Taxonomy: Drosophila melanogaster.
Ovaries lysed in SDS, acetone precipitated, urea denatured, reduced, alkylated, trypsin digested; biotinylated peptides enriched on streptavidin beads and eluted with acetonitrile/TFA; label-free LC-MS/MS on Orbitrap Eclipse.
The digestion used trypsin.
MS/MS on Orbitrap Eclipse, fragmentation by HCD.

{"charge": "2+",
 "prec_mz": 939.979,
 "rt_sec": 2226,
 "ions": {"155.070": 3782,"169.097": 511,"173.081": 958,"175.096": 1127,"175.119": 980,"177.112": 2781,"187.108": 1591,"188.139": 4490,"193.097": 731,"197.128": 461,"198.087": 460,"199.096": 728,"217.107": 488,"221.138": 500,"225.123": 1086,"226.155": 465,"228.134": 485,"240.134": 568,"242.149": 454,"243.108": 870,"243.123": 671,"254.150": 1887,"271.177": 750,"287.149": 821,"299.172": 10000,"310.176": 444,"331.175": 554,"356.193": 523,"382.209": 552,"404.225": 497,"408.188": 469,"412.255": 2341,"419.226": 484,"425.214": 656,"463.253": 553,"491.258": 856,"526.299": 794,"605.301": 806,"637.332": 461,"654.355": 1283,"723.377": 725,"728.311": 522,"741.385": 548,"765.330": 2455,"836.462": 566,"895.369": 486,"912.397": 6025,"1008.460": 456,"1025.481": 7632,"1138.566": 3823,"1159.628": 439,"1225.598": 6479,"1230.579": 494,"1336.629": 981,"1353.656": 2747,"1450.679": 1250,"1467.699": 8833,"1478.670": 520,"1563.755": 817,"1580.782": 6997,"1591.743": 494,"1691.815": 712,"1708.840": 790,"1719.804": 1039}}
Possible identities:
1. [+57.0215]-LQINQSIIFC[+57.0215]NSTQR | leaning
Marked peaks: y1 at 175.119 | internal-IN at 228.134 | internal-QI at 242.149 | internal-NQ at 243.108 | a2 at 271.177 | b2 at 299.172 | internal-QIN at 356.193 | y3 at 404.225 | b3 at 412.255 | y4 at 491.258 | b4 at 526.299 | y5 at 605.301 | b5-NH3 at 637.332 | b5 at 654.355 | b6-H2O at 723.377 | b6 at 741.385 | y6 at 765.330 | b7-H2O at 836.462 | y7-NH3 at 895.369 | y7 at 912.397 | y8-NH3 at 1008.460 | y8 at 1025.481 | y9 at 1138.566 | y10 at 1225.598 | y11-NH3 at 1336.629 | y11 at 1353.656 | y12-NH3 at 1450.679 | y12 at 1467.699 | y13-NH3 at 1563.755 | y13 at 1580.782 | y14-NH3 at 1691.815 | y14 at 1708.840